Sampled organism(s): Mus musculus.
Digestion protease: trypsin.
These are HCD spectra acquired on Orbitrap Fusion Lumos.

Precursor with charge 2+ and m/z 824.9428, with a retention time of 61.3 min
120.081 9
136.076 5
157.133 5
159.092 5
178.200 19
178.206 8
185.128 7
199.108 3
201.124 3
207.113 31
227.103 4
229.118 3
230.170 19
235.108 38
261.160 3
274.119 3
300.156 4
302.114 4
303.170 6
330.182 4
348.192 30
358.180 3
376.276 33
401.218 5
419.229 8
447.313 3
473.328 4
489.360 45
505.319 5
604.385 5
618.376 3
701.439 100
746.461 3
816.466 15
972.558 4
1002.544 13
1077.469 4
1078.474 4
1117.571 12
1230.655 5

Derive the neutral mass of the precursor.
Neutral mass = 2 × (m/z − 1.00728) = 1647.871 Da.

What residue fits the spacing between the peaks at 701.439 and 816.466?
Delta = 115.027; match: aspartate (D) (residue mass 115.027).

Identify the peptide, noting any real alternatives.
SFLALDWDPDLK(tmt)
Reliability: very strong, 99%

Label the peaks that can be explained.
120.081 F immonium, 157.133 internal-LA-CO, 159.092 W immonium, 185.128 internal-LA, 201.124 internal-LD-CO, 207.113 a(2), 229.118 internal-LD, 230.170 intact tag, 235.108 b(2), 261.160 internal-FL, 274.119 internal-DW-CO, 300.156 internal-ALD, 302.114 internal-DW, 330.182 b(3)-H2O, 348.192 b(3), 376.276 y(1), 401.218 b(4)-H2O, 419.229 b(4), 489.360 y(2), 604.385 y(3), 701.439 y(4), 816.466 y(5), 1002.544 y(6), 1117.571 y(7), 1230.655 y(8)

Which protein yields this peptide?
Ubiquitin carboxyl-terminal hydrolase 15 (Usp15, Q8R5H1), residues 747 to 758.

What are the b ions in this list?
b2, b3 and b4.